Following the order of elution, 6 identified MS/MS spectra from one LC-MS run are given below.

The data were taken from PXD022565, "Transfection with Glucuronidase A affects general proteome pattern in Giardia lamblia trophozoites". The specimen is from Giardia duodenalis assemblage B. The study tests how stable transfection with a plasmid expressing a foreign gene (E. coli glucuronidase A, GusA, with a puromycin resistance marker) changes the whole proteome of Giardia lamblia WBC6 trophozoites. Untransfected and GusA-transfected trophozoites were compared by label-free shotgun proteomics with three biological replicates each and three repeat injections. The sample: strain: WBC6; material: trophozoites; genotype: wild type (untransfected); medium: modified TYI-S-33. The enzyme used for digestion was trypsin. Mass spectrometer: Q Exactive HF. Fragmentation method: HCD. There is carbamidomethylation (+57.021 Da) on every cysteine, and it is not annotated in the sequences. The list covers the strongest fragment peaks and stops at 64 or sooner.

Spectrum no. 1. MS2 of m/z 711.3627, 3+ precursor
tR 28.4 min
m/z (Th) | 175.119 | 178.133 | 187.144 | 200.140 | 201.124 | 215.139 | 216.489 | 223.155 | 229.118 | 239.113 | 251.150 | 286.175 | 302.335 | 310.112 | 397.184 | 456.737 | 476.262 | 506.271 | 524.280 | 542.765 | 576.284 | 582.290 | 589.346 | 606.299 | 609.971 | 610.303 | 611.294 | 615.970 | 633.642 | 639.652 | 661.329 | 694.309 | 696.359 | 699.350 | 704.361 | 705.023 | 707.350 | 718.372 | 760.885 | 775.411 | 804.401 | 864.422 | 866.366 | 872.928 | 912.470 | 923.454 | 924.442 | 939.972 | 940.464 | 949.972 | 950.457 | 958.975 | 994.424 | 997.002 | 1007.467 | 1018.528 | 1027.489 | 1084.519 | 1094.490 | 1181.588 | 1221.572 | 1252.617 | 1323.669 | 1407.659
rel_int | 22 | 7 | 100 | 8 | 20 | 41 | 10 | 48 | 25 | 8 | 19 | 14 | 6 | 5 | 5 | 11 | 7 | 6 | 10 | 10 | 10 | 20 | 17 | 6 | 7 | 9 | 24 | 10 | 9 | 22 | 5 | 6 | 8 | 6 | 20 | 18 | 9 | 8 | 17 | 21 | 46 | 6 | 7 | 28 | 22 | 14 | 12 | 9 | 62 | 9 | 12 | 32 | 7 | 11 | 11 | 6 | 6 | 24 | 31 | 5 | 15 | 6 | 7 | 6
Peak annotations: 175.119 y(1); 476.262 y(4); 589.346 y(5); 775.411 y(7); 912.470 y(8); 456.737 y(8)^2+; 1027.489 y(9); 1084.519 y(10); 542.765 y(10)^2+; 1221.572 y(11); 611.294 y(11)^2+; 1407.659 y(13); 760.885 y(14)^2+; 804.401 y(15)^2+; 872.928 y(16)^2+; 923.454 y(17)^2+; 615.970 y(17)^3+; 958.975 y(18)^2+; 639.652 y(18)^3+; 215.139 b(2); 286.175 b(3); 524.280 b(5); 610.303 b(12)^2+; 864.422 y(16)-NH3^2+; 949.972 y(18)-H2O^2+; 950.457 y(18)-NH3^2+; 506.271 b(5)-H2O; 187.144 a(2); 705.023 parent-H2O^3+; 201.124 SL internal; 229.118 DI internal; 239.113 TH internal; 310.112 HGD internal; 397.184 ATHS internal
Sequences that fit:
1. TIATHSLSVHGDHADIMAVR with an M+1 precursor [0.99]
Calculated mass: 2130.0640 Da
Explained intensity: 62%
Backbone bonds with an ion: 14 of 19
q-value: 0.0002
From protein: Pyruvate dehydrogenase (Ferredoxin/flavodoxin-dependent) (QR46_1014, A0A132NY12)
Taxon: Giardia duodenalis

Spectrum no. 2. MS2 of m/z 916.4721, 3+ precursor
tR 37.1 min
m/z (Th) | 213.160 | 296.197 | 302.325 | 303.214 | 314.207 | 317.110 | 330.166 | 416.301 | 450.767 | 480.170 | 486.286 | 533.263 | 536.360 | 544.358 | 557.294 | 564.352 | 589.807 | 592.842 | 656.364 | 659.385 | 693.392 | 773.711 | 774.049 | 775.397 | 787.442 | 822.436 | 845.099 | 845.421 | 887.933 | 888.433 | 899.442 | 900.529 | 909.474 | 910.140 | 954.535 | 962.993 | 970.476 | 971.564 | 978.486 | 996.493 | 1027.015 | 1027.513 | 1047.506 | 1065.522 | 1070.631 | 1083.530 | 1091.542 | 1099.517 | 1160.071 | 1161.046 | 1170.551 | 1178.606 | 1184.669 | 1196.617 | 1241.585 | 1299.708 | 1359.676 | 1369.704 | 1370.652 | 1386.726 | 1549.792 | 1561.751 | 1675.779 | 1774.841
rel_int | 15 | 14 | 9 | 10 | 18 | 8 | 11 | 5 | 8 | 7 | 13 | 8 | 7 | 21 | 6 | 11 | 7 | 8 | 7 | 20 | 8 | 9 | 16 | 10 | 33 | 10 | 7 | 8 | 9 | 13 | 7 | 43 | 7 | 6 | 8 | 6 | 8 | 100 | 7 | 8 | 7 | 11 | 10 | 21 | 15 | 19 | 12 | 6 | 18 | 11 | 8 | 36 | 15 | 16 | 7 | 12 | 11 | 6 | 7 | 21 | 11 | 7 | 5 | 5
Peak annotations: 303.214 y(2); 416.301 y(3); 544.358 y(4); 659.385 y(5); 787.442 y(6); 900.529 y(7); 450.767 y(7)^2+; 971.564 y(8); 486.286 y(8)^2+; 1070.631 y(9); 1184.669 y(10); 592.842 y(10)^2+; 1299.708 y(11); 1386.726 y(12); 1549.792 y(13); 775.397 y(13)^2+; 1027.015 y(18)^2+; 1091.542 y(19)^2+; 1160.071 y(20)^2+; 213.160 b(2); 314.207 b(3); 564.352 b(5); 693.392 b(6); 822.436 b(7); 909.474 b(8); 996.493 b(9); 1083.530 b(10); 1196.617 b(11); 1359.676 b(12); 1561.751 b(14); 1675.779 b(15); 1774.841 b(16); 887.933 b(16)^2+; 954.535 y(8)-NH3; 1369.704 y(12)-NH3; 296.197 b(3)-H2O; 978.486 b(9)-H2O; 1065.522 b(10)-H2O; 533.263 b(10)-H2O^2+; 1178.606 b(11)-H2O; 589.807 b(11)-H2O^2+; 536.360 a(5); 910.140 parent-NH3^3+; 317.110 SDN internal; 480.170 YSDN internal; 888.433 b(16)^2+ iso1; 1027.513 y(18)^2+ iso1
Sequences that fit:
1. LVTLHEESSSIYSDNVALQDQIKR with an M+2 precursor [0.99]
Calculated mass: 2744.3981 Da
Explained intensity: 83%
Backbone bonds with an ion: 21 of 23
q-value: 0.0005
From protein: Chromosome segregation protein SMC/ coiled-coil protein (QR46_4594, A0A132NMY2)
Taxon: Giardia duodenalis

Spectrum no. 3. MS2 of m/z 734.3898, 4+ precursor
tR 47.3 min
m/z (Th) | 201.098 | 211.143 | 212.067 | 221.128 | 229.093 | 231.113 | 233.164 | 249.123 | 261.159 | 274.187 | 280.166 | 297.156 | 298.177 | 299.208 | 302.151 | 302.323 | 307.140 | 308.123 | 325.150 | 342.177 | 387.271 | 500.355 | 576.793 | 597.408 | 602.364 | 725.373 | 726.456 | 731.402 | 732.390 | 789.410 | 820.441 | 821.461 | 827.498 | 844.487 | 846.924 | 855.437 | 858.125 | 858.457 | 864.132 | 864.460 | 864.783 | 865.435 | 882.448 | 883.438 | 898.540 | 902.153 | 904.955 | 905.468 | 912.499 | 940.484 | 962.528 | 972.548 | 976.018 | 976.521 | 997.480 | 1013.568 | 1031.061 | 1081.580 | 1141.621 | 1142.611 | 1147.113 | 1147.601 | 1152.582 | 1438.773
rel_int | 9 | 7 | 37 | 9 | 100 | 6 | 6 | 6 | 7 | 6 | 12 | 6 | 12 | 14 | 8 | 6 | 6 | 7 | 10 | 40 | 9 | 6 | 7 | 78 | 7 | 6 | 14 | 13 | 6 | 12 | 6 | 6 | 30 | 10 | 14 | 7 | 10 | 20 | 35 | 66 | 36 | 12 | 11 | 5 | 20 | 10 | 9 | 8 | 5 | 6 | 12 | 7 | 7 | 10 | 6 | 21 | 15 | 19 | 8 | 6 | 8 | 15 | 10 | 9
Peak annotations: 274.187 y(2); 387.271 y(3); 500.355 y(4); 597.408 y(5); 299.208 y(5)^2+; 726.456 y(6); 827.498 y(7); 898.540 y(8); 1013.568 y(9); 1141.621 y(10); 962.528 y(17)^2+; 1031.061 y(18)^2+; 1081.580 y(19)^2+; 864.132 y(23)^3+; 229.093 b(2); 342.177 b(3); 212.067 b(2)-NH3; 325.150 b(3)-NH3; 201.098 a(2); 211.143 LP internal; 280.166 LPS-H2O internal; 298.177 LPS internal; 864.460 y(23)^3+ iso1
Sequences that fit:
1. NNLPSIMTHTLRDPSLQDATEPILVR with an M+3 precursor [0.99]
Calculated mass: 2930.5284 Da
Explained intensity: 61%
Backbone bonds with an ion: 14 of 25
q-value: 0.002

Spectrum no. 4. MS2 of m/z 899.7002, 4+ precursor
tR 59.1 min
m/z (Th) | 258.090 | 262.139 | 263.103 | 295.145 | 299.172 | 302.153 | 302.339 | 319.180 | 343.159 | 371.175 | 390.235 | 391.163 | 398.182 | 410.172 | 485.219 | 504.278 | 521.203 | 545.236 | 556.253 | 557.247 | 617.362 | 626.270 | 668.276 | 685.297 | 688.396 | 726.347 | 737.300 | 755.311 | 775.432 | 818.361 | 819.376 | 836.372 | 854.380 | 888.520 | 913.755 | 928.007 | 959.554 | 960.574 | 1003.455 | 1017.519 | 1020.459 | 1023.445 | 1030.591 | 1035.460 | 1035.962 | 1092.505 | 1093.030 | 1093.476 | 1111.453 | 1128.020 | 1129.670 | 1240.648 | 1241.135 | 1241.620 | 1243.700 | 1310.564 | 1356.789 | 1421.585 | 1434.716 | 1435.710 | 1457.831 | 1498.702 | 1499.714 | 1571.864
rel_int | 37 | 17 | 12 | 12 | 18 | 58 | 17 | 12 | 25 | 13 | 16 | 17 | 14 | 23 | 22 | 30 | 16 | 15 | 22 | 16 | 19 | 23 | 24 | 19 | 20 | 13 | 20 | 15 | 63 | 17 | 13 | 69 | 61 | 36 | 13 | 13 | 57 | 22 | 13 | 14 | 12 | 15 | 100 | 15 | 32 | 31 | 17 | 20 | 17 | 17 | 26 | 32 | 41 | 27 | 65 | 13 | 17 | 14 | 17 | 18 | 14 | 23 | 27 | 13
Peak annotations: 262.139 y(2); 390.235 y(3); 504.278 y(4); 617.362 y(5); 688.396 y(6); 775.432 y(7); 888.520 y(8); 959.554 y(9); 1030.591 y(10); 1243.700 y(12); 1356.789 y(13); 1457.831 y(14); 1571.864 y(15); 928.007 y(17)^2+; 1240.648 y(22)^2+; 302.153 b(3); 545.236 b(5); 299.172 AVQ internal; 343.159 VQD internal; 391.163 QDF internal; 398.182 PHY internal; 410.172 DFF internal; 626.270 PHYNN internal
Sequences that fit:
1. MAVQDFFFQPHYNNPWNTLNVAAISAINKKD with an M+2 precursor [0.85]
2. MAVQDFFFQPHYNN(+0.98)PWNTLNVAAISAINKKD with an M+1 precursor [0.05]
3. MAVQDFFFQPHYN(+0.98)NPWNTLNVAAISAINKKD with an M+1 precursor [0.05]
The extra dalton could be deamidation or an isotope peak.
Calculated mass: 3592.7562 Da
Explained intensity: 45%
Backbone bonds with an ion: 17 of 30
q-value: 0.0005

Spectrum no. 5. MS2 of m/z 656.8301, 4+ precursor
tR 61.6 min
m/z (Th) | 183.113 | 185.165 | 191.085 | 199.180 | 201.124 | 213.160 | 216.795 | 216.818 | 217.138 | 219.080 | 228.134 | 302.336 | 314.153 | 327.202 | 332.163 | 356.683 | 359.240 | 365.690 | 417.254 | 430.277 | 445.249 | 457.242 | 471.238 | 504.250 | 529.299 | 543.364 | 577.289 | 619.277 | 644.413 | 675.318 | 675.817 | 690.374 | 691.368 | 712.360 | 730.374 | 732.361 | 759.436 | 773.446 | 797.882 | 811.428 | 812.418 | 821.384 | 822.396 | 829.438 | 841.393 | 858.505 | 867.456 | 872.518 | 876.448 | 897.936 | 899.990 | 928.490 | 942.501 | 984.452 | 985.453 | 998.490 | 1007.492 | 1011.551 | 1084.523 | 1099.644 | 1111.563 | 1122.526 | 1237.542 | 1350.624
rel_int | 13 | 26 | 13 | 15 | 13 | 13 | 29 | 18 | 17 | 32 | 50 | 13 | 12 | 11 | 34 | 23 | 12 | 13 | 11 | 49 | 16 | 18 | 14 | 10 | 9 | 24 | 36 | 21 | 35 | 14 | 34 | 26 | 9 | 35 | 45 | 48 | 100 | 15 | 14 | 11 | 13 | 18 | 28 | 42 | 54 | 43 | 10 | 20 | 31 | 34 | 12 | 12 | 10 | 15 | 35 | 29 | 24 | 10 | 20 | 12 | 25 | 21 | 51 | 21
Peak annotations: 417.254 y(3); 577.289 y(4); 690.374 y(5); 876.448 y(6); 1007.492 y(7); 504.250 y(7)^2+; 1122.526 y(8); 1237.542 y(9); 619.277 y(9)^2+; 1350.624 y(10); 675.817 y(10)^2+; 732.361 y(11)^2+; 797.882 y(12)^2+; 841.393 y(13)^2+; 897.936 y(14)^2+; 529.299 b(5); 730.374 b(7); 365.690 b(7)^2+; 829.438 b(8); 712.360 b(7)-H2O; 356.683 b(7)-H2O^2+; 811.428 b(8)-H2O; 812.418 b(8)-NH3; 1011.551 b(10)-H2O; 183.113 VT-H2O internal; 185.165 VI-CO internal; 191.085 SM-CO internal; 201.124 VT internal; 213.160 VI internal; 219.080 SM internal; 314.153 ISM-H2O internal; 332.163 ISM internal; 445.249 ISML internal
Sequences that fit:
1. KVTEANSVISMLIDDMWICNKR with an M+1 precursor [0.99]
Calculated mass: 2622.2968 Da
Explained intensity: 53%
Backbone bonds with an ion: 14 of 21
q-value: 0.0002
From protein: Uncharacterized protein (QR46_3390, A0A132NRI1)
Taxon: Giardia duodenalis

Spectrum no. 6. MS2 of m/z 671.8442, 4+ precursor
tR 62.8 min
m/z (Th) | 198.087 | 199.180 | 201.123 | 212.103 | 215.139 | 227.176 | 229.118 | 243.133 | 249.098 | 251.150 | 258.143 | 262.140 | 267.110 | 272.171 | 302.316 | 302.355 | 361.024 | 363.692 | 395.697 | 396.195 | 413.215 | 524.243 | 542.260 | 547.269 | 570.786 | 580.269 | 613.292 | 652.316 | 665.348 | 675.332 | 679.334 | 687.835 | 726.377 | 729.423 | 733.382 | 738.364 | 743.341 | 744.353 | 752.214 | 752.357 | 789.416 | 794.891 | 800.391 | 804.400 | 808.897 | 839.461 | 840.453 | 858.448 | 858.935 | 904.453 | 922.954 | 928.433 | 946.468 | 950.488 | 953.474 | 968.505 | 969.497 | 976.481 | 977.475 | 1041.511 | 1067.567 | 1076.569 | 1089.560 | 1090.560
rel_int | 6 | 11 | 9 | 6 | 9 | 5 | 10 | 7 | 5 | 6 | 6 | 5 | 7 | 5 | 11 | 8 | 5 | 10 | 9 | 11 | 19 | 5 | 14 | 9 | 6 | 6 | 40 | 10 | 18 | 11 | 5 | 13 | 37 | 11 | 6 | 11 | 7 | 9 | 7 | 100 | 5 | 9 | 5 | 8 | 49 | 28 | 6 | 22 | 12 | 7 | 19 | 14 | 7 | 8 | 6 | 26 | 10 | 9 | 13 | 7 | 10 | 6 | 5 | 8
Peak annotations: 413.215 y(3); 542.260 y(4); 613.292 y(5); 726.377 y(6); 363.692 y(6)^2+; 839.461 y(7); 968.505 y(8); 1067.567 y(9); 1041.511 y(19)^2+; 738.364 y(20)^3+; 733.382 b(7); 804.400 b(8); 570.786 b(12)^2+; 652.316 b(13)^2+; 687.835 b(14)^2+; 752.357 b(15)^2+; 808.897 b(16)^2+; 922.954 b(18)^2+; 258.143 y(2)-H2O; 524.243 y(4)-H2O; 950.488 y(8)-H2O; 743.341 b(15)-H2O^2+; 800.391 b(16)-NH3^2+; 199.180 LL-CO internal; 201.123 VE-CO internal; 215.139 EI-CO internal; 227.176 LL internal; 229.118 VE internal; 243.133 EI internal; 249.098 EH-H2O internal; 267.110 EH internal
Sequences that fit:
1. KGTALMMAAAHGYAEIVELLAEHEK with an M+1 precursor [0.98]
Calculated mass: 2682.3509 Da
Explained intensity: 64%
Backbone bonds with an ion: 15 of 24
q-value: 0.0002